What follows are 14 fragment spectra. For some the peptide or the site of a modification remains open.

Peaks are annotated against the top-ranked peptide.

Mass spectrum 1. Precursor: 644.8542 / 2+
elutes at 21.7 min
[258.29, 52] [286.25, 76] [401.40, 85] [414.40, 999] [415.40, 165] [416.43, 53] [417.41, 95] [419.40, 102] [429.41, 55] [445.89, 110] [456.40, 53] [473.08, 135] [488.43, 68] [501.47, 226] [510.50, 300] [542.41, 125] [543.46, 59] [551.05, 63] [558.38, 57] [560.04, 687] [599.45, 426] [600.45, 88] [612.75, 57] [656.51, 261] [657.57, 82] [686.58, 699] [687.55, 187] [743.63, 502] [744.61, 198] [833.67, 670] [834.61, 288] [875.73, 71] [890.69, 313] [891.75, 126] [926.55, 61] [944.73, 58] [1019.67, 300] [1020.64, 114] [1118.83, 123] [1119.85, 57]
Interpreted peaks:
y4	414.40
y5 +K	542.41
y6 +G	599.45
y7 +S	686.58
y8 +F	833.67
y8++	417.41
y9 +E(cam)	1019.67
y9++	510.50
y10 +V	1118.83
y10++	560.04
b4	456.40
b8	875.73
y9-H2O++	501.47
y10-H2O++	551.05
a9	944.73
y4 M+1	415.40
y5 M+1	543.46
y6 M+1	600.45
y7 M+1	687.55
y8 M+1	834.61
y9 M+1	1020.64
y10 M+1	1119.85
Interpretation: GIVE(cam)FSGKPAAR (prob. 0.75)

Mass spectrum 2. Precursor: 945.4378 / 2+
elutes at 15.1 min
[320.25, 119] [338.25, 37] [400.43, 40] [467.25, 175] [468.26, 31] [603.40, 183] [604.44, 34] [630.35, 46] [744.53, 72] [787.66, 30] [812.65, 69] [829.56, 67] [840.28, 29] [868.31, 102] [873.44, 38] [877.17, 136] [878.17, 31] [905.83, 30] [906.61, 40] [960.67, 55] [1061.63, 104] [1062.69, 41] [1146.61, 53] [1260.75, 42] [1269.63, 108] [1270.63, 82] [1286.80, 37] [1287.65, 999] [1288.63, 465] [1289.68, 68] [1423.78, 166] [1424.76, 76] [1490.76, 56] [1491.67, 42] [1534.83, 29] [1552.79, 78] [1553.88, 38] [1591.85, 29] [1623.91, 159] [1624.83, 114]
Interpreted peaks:
y4	400.43
y6 +TE	630.35
y7 +N	744.53
y8 +E	873.44
y9 +S	960.67
y10 +T	1061.63
y12 +PE	1287.65
y13 +K(+8)	1423.78
y14 +E	1552.79
y15 +A	1623.91
y16++ +E	877.17
b3 +HEA	338.25
b4 +E	467.25
b5 +K(+8)	603.40
b7 +PE	829.56
b10 +TSE	1146.61
b11 +N	1260.75
b13 +TE	1490.76
b14 +T	1591.85
y12-H2O	1269.63
y14-H2O	1534.83
b3-H2O	320.25
y16-H2O++ or b16++	868.31
b4 M+1	468.26
b5 M+1	604.44
y10 M+1	1062.69
y12 M+1	1288.63
y13 M+1	1424.76
b13 M+1	1491.67
y14 M+1	1553.88
y15 M+1	1624.83
Interpretation: HEAEK(+8)PETSENTETSGK(+8) (prob. 0.99)
Modifications: a heavy SILAC label on K5 and a heavy SILAC label on K17
Precursor error: -0.6 ppm
Backbone bonds with an ion: 12 of 16
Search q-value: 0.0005
From protein: LIM domain and actin-binding protein 1 (Lima1, Q9ERG0)

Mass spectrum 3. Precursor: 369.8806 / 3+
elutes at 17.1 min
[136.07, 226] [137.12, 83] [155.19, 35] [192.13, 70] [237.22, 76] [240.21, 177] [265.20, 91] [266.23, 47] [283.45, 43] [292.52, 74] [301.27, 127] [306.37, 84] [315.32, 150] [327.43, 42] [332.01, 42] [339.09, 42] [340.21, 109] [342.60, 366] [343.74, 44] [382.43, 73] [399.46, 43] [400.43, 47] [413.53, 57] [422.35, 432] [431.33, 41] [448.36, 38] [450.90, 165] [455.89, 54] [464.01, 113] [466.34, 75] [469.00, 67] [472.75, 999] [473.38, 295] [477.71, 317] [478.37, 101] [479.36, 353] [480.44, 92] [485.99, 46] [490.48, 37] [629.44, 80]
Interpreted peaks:
y1 +K(+8)	155.19
y2 +Q	283.45
y3 +V	382.43
y4 +P	479.36
y4++	240.21
y7++ +R(+10)PT	422.35
y8++ +T	472.75
b3 +YTR(+10)	431.33
b5 +PT	629.44
b5++	315.32
b8++ +PVQ	477.71
y8-H2O++	464.01
b5-H2O++	306.37
a2	237.22
Imm-Y	136.07
y4 M+1	480.44
Interpretation: YTR(+10)PTPVQK(+8) (prob. 0.99)
Modifications: a heavy SILAC label on R3 and a heavy SILAC label on K9
Precursor error: -0.3 ppm
Backbone bonds with an ion: 7 of 8
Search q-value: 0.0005

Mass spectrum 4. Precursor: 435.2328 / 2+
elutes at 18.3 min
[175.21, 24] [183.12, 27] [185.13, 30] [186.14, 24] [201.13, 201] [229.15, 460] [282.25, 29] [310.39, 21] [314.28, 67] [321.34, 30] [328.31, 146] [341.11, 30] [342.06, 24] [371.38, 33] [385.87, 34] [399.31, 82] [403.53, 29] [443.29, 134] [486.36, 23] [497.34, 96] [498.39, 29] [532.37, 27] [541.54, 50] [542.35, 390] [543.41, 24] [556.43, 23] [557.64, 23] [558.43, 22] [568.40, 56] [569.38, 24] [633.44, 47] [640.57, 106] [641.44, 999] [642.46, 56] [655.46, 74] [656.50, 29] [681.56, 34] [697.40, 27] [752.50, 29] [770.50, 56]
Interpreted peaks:
y1 +R(+10)	185.13
y2 +E	314.28
y3 +E	443.29
y4 +V	542.35
y5 +V	641.44
y5++	321.34
y6 +E	770.50
y6++	385.87
b2 +VE	229.15
b3 +V	328.31
b5 +VE	556.43
y6-H2O	752.50
b3-H2O	310.39
a2	201.13
a4	399.31
y4 M+1	543.41
y5 M+1	642.46
Interpretation: VEVVEER(+10) (prob. 0.99)
Modifications: a heavy SILAC label on R7
Precursor error: -2.2 ppm
Backbone bonds with an ion: 6 of 6
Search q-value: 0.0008
From protein: Major vault protein (Mvp, Q9EQK5)

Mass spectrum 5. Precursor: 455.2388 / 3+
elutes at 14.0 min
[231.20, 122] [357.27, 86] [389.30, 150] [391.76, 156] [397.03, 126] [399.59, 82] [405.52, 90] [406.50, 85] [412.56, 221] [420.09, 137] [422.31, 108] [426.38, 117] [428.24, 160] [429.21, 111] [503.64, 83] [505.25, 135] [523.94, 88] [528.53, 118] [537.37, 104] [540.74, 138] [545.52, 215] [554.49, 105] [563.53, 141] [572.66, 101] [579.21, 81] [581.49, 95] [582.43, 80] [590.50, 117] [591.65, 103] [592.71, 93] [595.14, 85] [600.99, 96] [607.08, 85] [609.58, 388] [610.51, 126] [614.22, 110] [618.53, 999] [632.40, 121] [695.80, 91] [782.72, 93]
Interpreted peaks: none made
Interpretation: none found

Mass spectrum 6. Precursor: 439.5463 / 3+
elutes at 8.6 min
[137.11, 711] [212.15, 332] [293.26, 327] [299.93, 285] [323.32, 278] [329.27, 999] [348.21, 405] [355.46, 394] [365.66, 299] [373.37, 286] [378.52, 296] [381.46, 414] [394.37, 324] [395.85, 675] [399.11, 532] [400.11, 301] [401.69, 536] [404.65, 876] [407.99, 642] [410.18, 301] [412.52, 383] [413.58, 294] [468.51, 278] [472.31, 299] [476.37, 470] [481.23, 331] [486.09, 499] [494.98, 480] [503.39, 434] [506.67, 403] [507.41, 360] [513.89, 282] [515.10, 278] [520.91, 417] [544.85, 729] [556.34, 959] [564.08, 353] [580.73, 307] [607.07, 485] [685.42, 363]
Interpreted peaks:
y3 +SSK(+8)	329.27
y5 +NI	556.34
y6 +E	685.42
y7++ +E	407.99
y8++ +H	476.37
y9++ +H	544.85
b4	503.39
b6++ +EE	381.46
b8++ +NI	494.98
Interpretation: NNHHEENISSK(+8) (prob. 0.99)
Modifications: a heavy SILAC label on K11
Precursor error: +13.2 ppm
Backbone bonds with an ion: 6 of 10
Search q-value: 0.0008
From protein: Spectrin alpha chain, non-erythrocytic 1 (Sptan1, P16546)

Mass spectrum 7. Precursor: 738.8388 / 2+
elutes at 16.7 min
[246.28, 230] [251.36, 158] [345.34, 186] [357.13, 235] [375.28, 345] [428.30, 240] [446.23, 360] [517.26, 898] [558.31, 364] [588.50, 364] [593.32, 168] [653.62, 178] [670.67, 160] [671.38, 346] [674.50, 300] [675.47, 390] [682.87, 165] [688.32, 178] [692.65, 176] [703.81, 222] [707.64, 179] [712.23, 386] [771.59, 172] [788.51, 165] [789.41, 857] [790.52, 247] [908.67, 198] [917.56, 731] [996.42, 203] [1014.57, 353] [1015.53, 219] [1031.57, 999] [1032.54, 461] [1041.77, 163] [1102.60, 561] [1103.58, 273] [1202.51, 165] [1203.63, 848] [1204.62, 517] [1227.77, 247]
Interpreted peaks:
y2 +C(cam)R(+10)	345.34
y4 +AT	517.26
y5 +A	588.50
y6 +S	675.47
y7 +N	789.41
y8 +Q	917.56
y9 +N	1031.57
y10 +A	1102.60
y11 +T	1203.63
b3 +C(cam)LT	375.28
b6 +ANQ	688.32
b3-H2O	357.13
b6-NH3	671.38
a2	246.28
b4-H2O or y3-H2O	428.30
y3 or b4	446.23
b10-NH3 or y9-NH3	1014.57
y7 M+1	790.52
y9 M+1	1032.54
y10 M+1	1103.58
y11 M+1	1204.62
Interpretation: C(cam)LTANQNSAATC(cam)R(+10) (prob. 0.99)
Modifications: carbamidomethylation on C1, carbamidomethylation on C12 and a heavy SILAC label on R13
Precursor error: +9.9 ppm
Backbone bonds with an ion: 9 of 12
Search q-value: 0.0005
From protein: Probable helicase senataxin (Setx, A2AKX3)

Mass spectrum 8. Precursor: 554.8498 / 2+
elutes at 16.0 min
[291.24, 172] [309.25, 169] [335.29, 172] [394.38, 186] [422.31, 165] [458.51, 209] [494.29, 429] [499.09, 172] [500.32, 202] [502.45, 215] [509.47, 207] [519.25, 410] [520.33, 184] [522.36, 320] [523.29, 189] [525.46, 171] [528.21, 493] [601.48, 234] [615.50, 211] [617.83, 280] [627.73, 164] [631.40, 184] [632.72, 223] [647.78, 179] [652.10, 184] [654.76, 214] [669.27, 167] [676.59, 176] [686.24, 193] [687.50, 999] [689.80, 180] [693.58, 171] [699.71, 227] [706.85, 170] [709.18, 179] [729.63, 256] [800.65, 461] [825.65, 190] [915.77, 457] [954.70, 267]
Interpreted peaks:
y4	494.29
y6 +GK(+8)	687.50
y7 +I	800.65
y8 +D	915.77
y8++	458.51
b3 +GK(+8)D	309.25
b4 +I	422.31
b6 +GK(+8)	615.50
b8 +PI	825.65
b9 +E	954.70
b3-H2O	291.24
a4	394.38
Interpretation: GK(+8)DIGK(+8)PIEK(+8) (prob. 0.99)
Modifications: a heavy SILAC label on K2, a heavy SILAC label on K6 and a heavy SILAC label on K10
Precursor error: +12.3 ppm
Backbone bonds with an ion: 6 of 9
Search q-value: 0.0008
From protein: Endothelial differentiation-related factor 1 (Edf1, Q9JMG1)

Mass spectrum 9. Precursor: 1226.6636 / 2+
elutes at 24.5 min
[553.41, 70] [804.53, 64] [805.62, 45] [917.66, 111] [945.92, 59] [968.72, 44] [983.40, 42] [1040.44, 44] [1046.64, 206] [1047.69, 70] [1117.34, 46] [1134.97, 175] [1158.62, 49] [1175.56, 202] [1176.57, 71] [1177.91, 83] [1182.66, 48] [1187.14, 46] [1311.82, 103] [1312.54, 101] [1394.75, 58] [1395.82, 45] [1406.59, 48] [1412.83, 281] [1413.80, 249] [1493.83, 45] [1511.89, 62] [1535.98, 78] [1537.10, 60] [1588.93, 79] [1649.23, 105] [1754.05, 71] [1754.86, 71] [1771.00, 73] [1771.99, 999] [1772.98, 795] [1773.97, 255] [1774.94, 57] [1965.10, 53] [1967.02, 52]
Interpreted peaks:
y6	804.53
y7 +L	917.66
y8 +E	1046.64
y9 +E	1175.56
y10 +K(+8)	1311.82
y11 +T	1412.83
y12 +V	1511.89
y14 +PY	1771.99
y16 +GK(+8)	1965.10
y16++	983.40
b14	1535.98
y9-NH3	1158.62
y11-H2O	1394.75
y12-H2O	1493.83
y14-H2O	1754.05
y19++ or b20++	1134.97
y9 M+1	1176.57
y11 M+1	1413.80
b14 M+1	1537.10
y14-H2O M+1	1754.86
y14 M+1	1772.98
Interpretation: ALSSEGK(+8)PYVTK(+8)EELYQNLTR(+10) (prob. 0.99)
Modifications: a heavy SILAC label on K7, a heavy SILAC label on K12 and a heavy SILAC label on R21
Precursor error: +11.0 ppm
Backbone bonds with an ion: 9 of 20
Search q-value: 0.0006
From protein: Spectrin alpha chain, non-erythrocytic 1 (Sptan1, P16546)

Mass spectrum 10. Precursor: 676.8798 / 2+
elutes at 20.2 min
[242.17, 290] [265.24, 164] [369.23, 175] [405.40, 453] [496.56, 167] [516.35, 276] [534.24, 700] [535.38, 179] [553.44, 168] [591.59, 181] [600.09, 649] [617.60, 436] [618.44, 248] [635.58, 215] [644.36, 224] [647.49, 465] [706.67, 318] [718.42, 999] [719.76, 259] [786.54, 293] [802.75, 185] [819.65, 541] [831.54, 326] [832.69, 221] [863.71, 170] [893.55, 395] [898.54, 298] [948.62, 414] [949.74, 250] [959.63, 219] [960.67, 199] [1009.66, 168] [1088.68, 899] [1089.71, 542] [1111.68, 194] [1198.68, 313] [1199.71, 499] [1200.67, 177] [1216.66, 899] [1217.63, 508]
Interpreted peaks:
y2 +SK(+8)	242.17
y3 +Y	405.40
y4 +E	534.24
y5 +I	647.49
y6 +A	718.42
y7 +L	831.54
y8 +Q	959.63
y9 +E	1088.68
y10 +Q	1216.66
b2 +K(+8)Q	265.24
b5 +EQL	635.58
b6 +A	706.67
b7 +I	819.65
b8 +E	948.62
b9 +Y	1111.68
b10 +S	1198.68
y4-H2O	516.35
b10++ or y10-H2O++	600.09
y4 M+1	535.38
y7 M+1	832.69
b8 M+1	949.74
y9 M+1	1089.71
y10 M+1	1217.63
Interpretation: K(+8)QEQLAIEYSK(+8) (prob. 0.99)
Modifications: a heavy SILAC label on K1 and a heavy SILAC label on K11
Precursor error: +9.8 ppm
Backbone bonds with an ion: 10 of 10
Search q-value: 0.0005
From protein: Methylcytosine dioxygenase TET1 (Tet1, Q3URK3)

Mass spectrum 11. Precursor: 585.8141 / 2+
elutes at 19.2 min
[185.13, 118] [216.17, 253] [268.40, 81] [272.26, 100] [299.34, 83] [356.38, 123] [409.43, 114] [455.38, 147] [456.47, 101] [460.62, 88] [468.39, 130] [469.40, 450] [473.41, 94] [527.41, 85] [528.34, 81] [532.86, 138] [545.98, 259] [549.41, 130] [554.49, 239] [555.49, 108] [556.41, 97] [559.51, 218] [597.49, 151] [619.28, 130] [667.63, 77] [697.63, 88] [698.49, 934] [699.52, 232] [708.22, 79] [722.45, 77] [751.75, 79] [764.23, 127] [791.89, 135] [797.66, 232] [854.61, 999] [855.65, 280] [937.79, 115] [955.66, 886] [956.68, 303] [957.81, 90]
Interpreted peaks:
y2 +LK(+8)	268.40
y4 +EA	468.39
y5 +E	597.49
y6 +T	698.49
y7 +V	797.66
y8 +G	854.61
y9 +T	955.66
b2 +NT	216.17
b5 +TGV	473.41
y9-H2O++	469.40
b4-H2O	356.38
b5-H2O	455.38
b3-H2O or y5++	299.34
y6 M+1	699.52
y8 M+1	855.65
y9 M+1	956.68
Interpretation: NTTGVTEEALK(+8) (prob. 0.99)
Modifications: a heavy SILAC label on K11
Precursor error: +10.0 ppm
Backbone bonds with an ion: 7 of 10
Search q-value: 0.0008
From protein: Spectrin alpha chain, non-erythrocytic 1 (Sptan1, P16546)

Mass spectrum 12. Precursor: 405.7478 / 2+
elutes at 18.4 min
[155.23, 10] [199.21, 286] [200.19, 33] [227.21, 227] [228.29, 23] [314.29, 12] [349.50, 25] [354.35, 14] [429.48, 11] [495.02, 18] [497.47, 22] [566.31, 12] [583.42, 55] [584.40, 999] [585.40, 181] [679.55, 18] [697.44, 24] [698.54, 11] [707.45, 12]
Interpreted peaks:
y1 +K(+8)	155.23
y4 +DIN	497.47
y5 +S	584.40
y6 +I	697.44
y6++	349.50
b2 +LI	227.21
b3 +S	314.29
a2	199.21
y5 M+1	585.40
y6 M+1	698.54
Interpretation: LISDINK(+8) (prob. 0.99)
Modifications: a heavy SILAC label on K7
Precursor error: +8.9 ppm
Backbone bonds with an ion: 4 of 6
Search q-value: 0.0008

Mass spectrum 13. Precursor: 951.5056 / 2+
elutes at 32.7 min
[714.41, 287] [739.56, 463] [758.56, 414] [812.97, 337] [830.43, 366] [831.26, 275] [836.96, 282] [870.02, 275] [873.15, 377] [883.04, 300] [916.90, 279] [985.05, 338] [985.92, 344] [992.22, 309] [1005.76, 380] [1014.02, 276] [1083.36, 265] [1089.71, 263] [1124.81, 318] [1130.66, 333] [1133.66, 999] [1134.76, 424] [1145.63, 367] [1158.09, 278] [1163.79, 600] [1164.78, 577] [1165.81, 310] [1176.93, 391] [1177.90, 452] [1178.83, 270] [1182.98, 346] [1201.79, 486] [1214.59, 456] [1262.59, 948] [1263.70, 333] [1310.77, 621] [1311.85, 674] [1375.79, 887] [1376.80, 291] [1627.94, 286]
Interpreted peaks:
y6	739.56
y9 +H(cam)SL	1133.66
y10 +E	1262.59
y11 +L	1375.79
b11	1163.79
b12 +F	1310.77
b15 +STE	1627.94
y9 M+1	1134.76
y10 M+1	1263.70
y11 M+1	1376.80
Interpretation: ASLAAILEH(cam)SLFSTEQK (prob. 0.35)

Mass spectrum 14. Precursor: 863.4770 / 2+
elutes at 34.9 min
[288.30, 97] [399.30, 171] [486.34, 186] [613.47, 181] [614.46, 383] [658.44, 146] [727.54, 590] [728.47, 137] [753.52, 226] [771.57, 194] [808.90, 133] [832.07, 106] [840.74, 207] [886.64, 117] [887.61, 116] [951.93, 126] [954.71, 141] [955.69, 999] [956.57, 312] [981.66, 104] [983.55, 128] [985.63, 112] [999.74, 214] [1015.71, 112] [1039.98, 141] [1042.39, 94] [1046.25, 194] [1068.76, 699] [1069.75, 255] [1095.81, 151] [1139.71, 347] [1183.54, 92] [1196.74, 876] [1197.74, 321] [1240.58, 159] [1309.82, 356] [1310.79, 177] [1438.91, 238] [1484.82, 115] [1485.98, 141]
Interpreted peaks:
y4	486.34
y5 +Q	614.46
y6 +L	727.54
y7 +I	840.74
y8 +D	955.69
y9 +L	1068.76
y10 +A	1139.71
y11 +G	1196.74
y12 +L	1309.82
y13 +E	1438.91
b2 +WT	288.30
b6	658.44
b7 +L	771.57
b8 +D	886.64
b9 +I	999.74
b13	1484.82
b3-H2O	399.30
b7-H2O	753.52
b9-H2O	981.66
y6 M+1	728.47
y8 M+1	956.57
y9 M+1	1069.75
y11 M+1	1197.74
y12 M+1	1310.79
Interpretation: WTELGALDILQMLGR(+10) (prob. 0.99)
Modifications: a heavy SILAC label on R15
Precursor error: +13.6 ppm
Backbone bonds with an ion: 11 of 14
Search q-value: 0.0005
From protein: U5 small nuclear ribonucleoprotein 200 kDa helicase (Snrnp200, Q6P4T2)

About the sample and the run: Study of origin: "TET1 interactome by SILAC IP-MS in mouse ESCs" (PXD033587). Derived from Mus musculus. The study asks whether TET1 has catalytic activity-independent functions at bivalent genes in mouse embryonic stem cells by mapping its protein interactome. FLAG-tagged TET1 immunoprecipitates were compared with empty-vector immunoprecipitates by SILAC, in two label-swapped biological replicates. Experimental condition: material: embryonic stem cells; silac mix: empty vector IP (light) vs Tet1 FLAG IP (heavy). Digestion protease: trypsin. Fragmentation: CID; instrument: LTQ Orbitrap Velos. Fragment m/z values are accurate only to about 0.5.